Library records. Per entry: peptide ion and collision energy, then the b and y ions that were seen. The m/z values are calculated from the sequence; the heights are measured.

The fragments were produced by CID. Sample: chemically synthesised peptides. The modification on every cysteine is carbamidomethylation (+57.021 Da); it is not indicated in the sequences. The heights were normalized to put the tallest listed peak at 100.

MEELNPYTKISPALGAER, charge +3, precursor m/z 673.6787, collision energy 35
188.103; 1 "y(3)++"
261.090; 7 "b(2)"
273.156; 1 "y(5)++"
304.162; 1 "y(2)"
357.201; 22 "y(7)++"
375.199; 5 "y(3)"
390.133; 6 "b(3)"
400.717; 17 "y(8)++"
432.220; 37 "y(4)"
457.259; 2 "y(9)++"
503.217; 7 "b(4)"
521.306; 3 "y(10)++"
545.304; 20 "y(5)"
553.763; 12 "b(9)++"
610.305; 27 "b(10)++"
616.341; 14 "y(6)"
617.260; 25 "b(5)"
653.362; 10 "y(12)++"
653.821; 100 "b(11)++"
701.888; 35 "y(13)++"
702.347; 35 "b(12)++"
713.394; 91 "y(7)"
714.313; 35 "b(6)"
737.866; 18 "b(13)++"
758.910; 31 "y(14)++"
794.408; 36 "b(14)++"
800.426; 44 "y(8)"
815.452; 15 "y(15)++"
822.919; 5 "b(15)++"
858.437; 5 "b(16)++"
877.376; 3 "b(7)"
879.973; 53 "y(16)++"
913.510; 3 "y(9)"
944.494; 15 "y(17)++"
978.424; 6 "b(8)"
1041.605; 1 "y(10)"
1106.519; 9 "b(9)"
1142.653; 1 "y(11)"
1219.603; 8 "b(10)"
1306.635; 12 "b(11)"
1403.688; 1 "b(12)"
1474.725; 1 "b(13)"

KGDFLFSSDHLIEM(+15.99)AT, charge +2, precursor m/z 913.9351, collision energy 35
301.151; 2 "b(3)"
338.138; 2 "y(3)"
448.219; 2 "b(4)"
467.181; 3 "y(4)"
473.221; 1 "y(8)++"
499.235; 1 "b(9)++"
560.253; 1 "y(10)++"
561.303; 5 "b(5)"
567.764; 7 "b(10)++"
580.265; 4 "y(5)"
624.306; 9 "b(11)++"
680.848; 10 "b(12)++"
690.329; 2 "y(12)++"
693.349; 4 "y(6)"
708.372; 13 "b(6)"
745.370; 22 "b(13)++"
795.404; 11 "b(7)"
818.887; 60 "b(14)++"
821.377; 9 "y(14)++"
830.408; 12 "y(7)"
849.888; 8 "y(15)++"
854.406; 100 "b(15)++"

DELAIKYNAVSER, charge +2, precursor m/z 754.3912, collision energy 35
245.077; 14 "b(2)"
304.162; 1 "y(2)"
338.175; 1 "y(6)++"
358.161; 27 "b(3)"
391.194; 8 "y(3)"
417.224; 1 "b(7)++"
429.198; 40 "b(4)"
483.754; 9 "y(8)++"
490.262; 4 "y(4)"
509.764; 1 "b(9)++"
540.296; 11 "y(9)++"
542.282; 10 "b(5)"
559.298; 1 "b(10)++"
561.299; 7 "y(5)"
575.814; 17 "y(10)++"
632.356; 48 "y(11)++"
667.335; 1 "b(12)++"
670.377; 1 "b(6)"
675.342; 24 "y(6)"
696.878; 44 "y(12)++"
833.440; 9 "b(7)"
838.405; 100 "y(7)"
947.483; 2 "b(8)"
966.500; 90 "y(8)"
1018.520; 2 "b(9)"
1079.584; 32 "y(9)"
1117.589; 3 "b(10)"
1150.621; 12 "y(10)"
1204.621; 1 "b(11)"
1263.706; 2 "y(11)"
1333.663; 5 "b(12)"

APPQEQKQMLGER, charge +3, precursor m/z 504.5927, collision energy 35
169.097; 2 "b(2)"
175.119; 1 "y(1)"
181.095; 1 "y(3)++"
237.637; 1 "y(4)++"
266.150; 1 "b(3)"
303.157; 1 "y(5)++"
304.162; 1 "y(2)"
361.183; 3 "y(3)"
367.187; 1 "y(6)++"
390.206; 1 "b(7)++"
394.208; 1 "b(4)"
431.234; 1 "y(7)++"
454.235; 1 "b(8)++"
474.267; 4 "y(4)"
495.263; 1 "y(8)++"
519.755; 1 "b(9)++"
523.251; 1 "b(5)"
559.785; 1 "y(9)++"
576.298; 2 "b(10)++"
605.308; 2 "y(5)"
623.814; 1 "y(10)++"
651.310; 1 "b(6)"
669.330; 1 "b(12)++"
672.340; 100 "y(11)++"
720.867; 2 "y(12)++"
733.366; 1 "y(6)"
779.405; 1 "b(7)"
861.461; 1 "y(7)"
907.463; 1 "b(8)"
989.520; 1 "y(8)"
1038.504; 1 "b(9)"
1118.562; 1 "y(9)"

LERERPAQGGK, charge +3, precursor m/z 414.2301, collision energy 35
147.113; 5 "y(1)"
195.111; 2 "y(4)++"
204.134; 1 "y(2)"
243.134; 4 "b(2)"
261.156; 4 "y(3)"
279.156; 4 "y(6)++"
342.693; 23 "b(5)++"
357.206; 11 "y(7)++"
389.214; 3 "y(4)"
391.219; 2 "b(6)++"
421.728; 1 "y(8)++"
426.738; 3 "b(7)++"
490.767; 5 "b(8)++"
499.778; 12 "y(9)++"
519.278; 20 "b(9)++"
528.278; 6 "b(4)"
547.789; 100 "b(10)++"
557.304; 90 "y(6)"
564.299; 1 "y(10)++"
842.448; 1 "y(8)"

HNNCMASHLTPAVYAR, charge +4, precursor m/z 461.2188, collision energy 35
175.119; 1 "y(1)"
183.580; 1 "b(3)++"
205.113; 6 "y(3)++"
246.156; 8 "y(2)"
252.109; 1 "b(2)"
254.648; 9 "y(4)++"
263.595; 1 "b(4)++"
290.166; 1 "y(5)++"
318.122; 1 "b(8)+++"
329.115; 1 "b(5)++"
338.692; 16 "y(6)++"
343.194; 1 "y(9)+++"
364.634; 1 "b(6)++"
366.152; 1 "b(3)"
372.205; 1 "y(10)+++"
389.499; 3 "b(10)+++"
395.884; 1 "y(11)+++"
409.219; 50 "y(3)"
439.564; 3 "y(12)+++"
445.529; 19 "b(12)+++"
445.758; 19 "y(8)++"
476.679; 1 "b(8)++"
478.552; 8 "b(13)+++"
508.288; 18 "y(4)"
514.288; 1 "y(9)++"
526.183; 4 "b(4)"
532.906; 4 "b(14)+++"
533.221; 4 "b(9)++"
556.585; 1 "b(15)+++"
557.804; 5 "y(10)++"
579.325; 2 "y(5)"
583.745; 31 "b(10)++"
593.322; 11 "y(11)++"
632.271; 1 "b(11)++"
657.223; 1 "b(5)"
667.790; 100 "b(12)++"
676.378; 2 "y(6)"
717.324; 25 "b(13)++"
728.260; 1 "b(6)"
738.858; 1 "y(13)++"
777.425; 1 "y(7)"
798.856; 1 "b(14)++"
952.351; 1 "b(8)"
1065.435; 1 "b(9)"
1166.483; 1 "b(10)"

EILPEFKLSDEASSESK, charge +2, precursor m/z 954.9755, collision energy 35
356.218; 1 "b(3)"
363.187; 1 "y(3)"
450.219; 2 "y(4)"
453.271; 1 "b(4)"
470.199; 1 "y(9)++"
526.741; 1 "y(10)++"
529.300; 1 "b(9)++"
537.251; 4 "y(5)"
582.313; 1 "b(5)"
586.814; 1 "b(10)++"
608.289; 6 "y(6)"
664.322; 10 "y(12)++"
686.853; 1 "b(12)++"
728.844; 1 "y(13)++"
729.382; 4 "b(6)"
730.369; 1 "b(13)++"
737.331; 22 "y(7)"
777.370; 100 "y(14)++"
833.912; 30 "y(15)++"
838.407; 1 "b(15)++"
852.358; 6 "y(8)"
857.477; 1 "b(7)"
881.923; 1 "b(16)++"
890.454; 4 "y(16)++"
939.390; 17 "y(9)"
970.561; 3 "b(8)"
1052.474; 22 "y(10)"
1057.593; 1 "b(9)"
1172.620; 9 "b(10)"
1180.569; 11 "y(11)"
1301.662; 1 "b(11)"
1327.638; 10 "y(12)"
1372.699; 1 "b(12)"
1456.680; 2 "y(13)"
1459.731; 1 "b(13)"
1546.764; 1 "b(14)"
1553.733; 20 "y(14)"
1666.817; 1 "y(15)"
1675.806; 3 "b(15)"
1762.838; 1 "b(16)"
1779.901; 1 "y(16)"

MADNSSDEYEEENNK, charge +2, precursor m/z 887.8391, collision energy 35
261.156; 3 "y(2)"
318.112; 9 "b(3)"
375.199; 29 "y(3)"
432.155; 14 "b(4)"
504.241; 48 "y(4)"
519.187; 20 "b(5)"
585.233; 1 "y(9)++"
606.219; 5 "b(6)"
633.284; 96 "y(5)"
721.246; 32 "b(7)"
729.287; 11 "y(12)++"
762.326; 100 "y(6)"
786.800; 57 "y(13)++"
822.319; 25 "y(14)++"
850.288; 29 "b(8)"
925.390; 96 "y(7)"
1013.352; 23 "b(9)"
1054.432; 55 "y(8)"
1142.394; 37 "b(10)"
1169.459; 59 "y(9)"
1256.491; 88 "y(10)"
1271.437; 39 "b(11)"
1343.523; 45 "y(11)"
1400.479; 28 "b(12)"
1457.566; 21 "y(12)"
1514.522; 10 "b(13)"
1572.593; 12 "y(13)"
1628.565; 7 "b(14)"
1643.630; 3 "y(14)"

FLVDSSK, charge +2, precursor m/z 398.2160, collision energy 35
147.113; 1 "y(1)"
234.145; 8 "y(2)"
261.160; 35 "b(2)"
268.140; 1 "y(5)++"
321.177; 3 "y(3)"
360.228; 3 "b(3)"
436.204; 10 "y(4)"
475.255; 1 "b(4)"
535.272; 100 "y(5)"
562.287; 1 "b(5)"
648.356; 5 "y(6)"
649.319; 2 "b(6)"

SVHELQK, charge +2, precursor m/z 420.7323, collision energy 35
147.113; 3 "y(1)"
187.108; 5 "b(2)"
227.108; 1 "b(4)++"
259.153; 1 "y(4)++"
275.171; 1 "y(2)"
283.650; 1 "b(5)++"
324.167; 5 "b(3)"
327.682; 100 "y(5)++"
347.680; 1 "b(6)++"
377.216; 4 "y(6)++"
388.255; 6 "y(3)"
453.209; 4 "b(4)"
517.298; 13 "y(4)"
566.293; 4 "b(5)"
654.357; 34 "y(5)"
694.352; 8 "b(6)"
753.425; 1 "y(6)"

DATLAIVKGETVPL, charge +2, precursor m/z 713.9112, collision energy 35
229.155; 33 "y(2)"
288.119; 1 "b(3)"
328.223; 2 "y(3)"
372.219; 1 "y(7)++"
401.203; 1 "b(4)"
429.271; 1 "y(4)"
435.258; 1 "b(9)++"
472.240; 1 "b(5)"
478.295; 1 "y(9)++"
550.303; 1 "b(11)++"
558.313; 1 "y(5)"
570.355; 1 "y(11)++"
585.324; 3 "b(6)"
599.838; 4 "b(12)++"
615.335; 3 "y(6)"
620.879; 1 "y(12)++"
648.364; 3 "b(13)++"
656.398; 1 "y(13)++"
684.393; 4 "b(7)"
743.430; 3 "y(7)"
812.488; 2 "b(8)"
842.498; 4 "y(8)"
869.509; 1 "b(9)"
955.582; 2 "y(9)"
998.552; 4 "b(10)"
1026.619; 1 "y(10)"
1099.599; 5 "b(11)"
1139.703; 1 "y(11)"
1198.668; 100 "b(12)"

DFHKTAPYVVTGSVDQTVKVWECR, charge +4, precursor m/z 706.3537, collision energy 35
200.584; 1 "b(3)++"
210.440; 1 "b(5)+++"
234.119; 1 "b(6)+++"
263.103; 2 "b(2)"
266.470; 1 "b(7)+++"
293.150; 1 "y(6)+++"
315.156; 1 "b(5)++"
320.824; 1 "b(8)+++"
325.639; 1 "y(4)++"
326.173; 1 "y(7)+++"
335.150; 4 "y(2)"
353.847; 1 "b(9)+++"
359.855; 3 "y(8)+++"
375.174; 1 "y(5)++"
399.201; 3 "b(7)++"
400.162; 3 "b(3)"
402.541; 1 "y(9)+++"
439.221; 1 "y(6)++"
439.559; 1 "b(12)+++"
464.192; 2 "y(3)"
468.570; 2 "b(13)+++"
473.906; 1 "y(11)+++"
480.732; 5 "b(8)++"
521.924; 3 "y(13)+++"
528.257; 3 "b(4)"
530.267; 22 "b(9)++"
539.279; 2 "y(8)++"
555.607; 5 "y(14)+++"
579.801; 22 "b(10)++"
582.621; 7 "b(16)+++"
588.630; 8 "y(15)+++"
603.308; 6 "y(9)++"
616.304; 11 "b(17)+++"
621.652; 12 "y(16)+++"
629.304; 9 "b(5)"
630.325; 46 "b(11)++"
649.327; 9 "b(18)+++"
650.271; 7 "y(4)"
658.835; 7 "b(12)++"
676.007; 6 "y(17)+++"
692.025; 19 "b(19)+++"
700.341; 3 "b(6)"
702.351; 1 "b(13)++"
708.358; 1 "y(18)+++"
710.356; 1 "y(11)++"
732.037; 3 "y(19)+++"
749.340; 4 "y(5)"
753.872; 19 "y(12)++"
765.719; 2 "y(20)+++"
782.383; 97 "y(13)++"
797.394; 3 "b(7)"
809.399; 6 "b(15)++"
832.907; 100 "y(14)++"
873.428; 13 "b(16)++"
877.435; 6 "y(6)"
882.441; 48 "y(15)++"
883.432; 12 "b(23)+++"
903.127; 2 "y(23)+++"
923.952; 4 "b(17)++"
931.975; 6 "y(16)++"
960.457; 5 "b(8)"
973.486; 6 "b(18)++"
976.503; 1 "y(7)"
1013.507; 3 "y(17)++"
1037.534; 2 "b(19)++"
1059.526; 7 "b(9)"
1077.551; 1 "y(8)"
1087.068; 1 "b(20)++"
1097.552; 1 "y(19)++"
1148.076; 1 "y(20)++"
1158.594; 3 "b(10)"
1205.609; 1 "y(9)"
1280.652; 1 "y(22)++"
1316.663; 1 "b(12)"
1320.636; 1 "y(10)"
1324.644; 1 "b(23)++"
1354.187; 1 "y(23)++"
1745.849; 1 "b(16)"